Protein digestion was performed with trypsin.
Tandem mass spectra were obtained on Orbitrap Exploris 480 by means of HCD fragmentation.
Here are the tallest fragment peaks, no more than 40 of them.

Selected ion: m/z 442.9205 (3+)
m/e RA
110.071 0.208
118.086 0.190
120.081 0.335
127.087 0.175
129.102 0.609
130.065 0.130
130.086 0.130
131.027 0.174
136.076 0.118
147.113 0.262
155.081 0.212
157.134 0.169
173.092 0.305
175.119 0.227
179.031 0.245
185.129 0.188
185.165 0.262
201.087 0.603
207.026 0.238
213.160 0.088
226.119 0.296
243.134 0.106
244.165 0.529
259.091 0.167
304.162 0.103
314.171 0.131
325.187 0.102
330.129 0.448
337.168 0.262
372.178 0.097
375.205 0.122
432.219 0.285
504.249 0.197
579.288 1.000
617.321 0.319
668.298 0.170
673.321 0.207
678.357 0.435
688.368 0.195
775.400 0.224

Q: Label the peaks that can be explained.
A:
147.113 y1+ +K
244.165 y2+ +P
375.205 y3+ +M
504.249 y4+ +E
688.368 y6+ +AL
775.400 y7+ +S
129.102 y1-H2O+
130.086 y1-NH3+

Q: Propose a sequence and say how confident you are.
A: VKPQVSALEMPK (confident, 99%)

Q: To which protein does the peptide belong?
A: Ethanolamine kinase 2 (Etnk2, D3ZRW8), residues 374 to 385.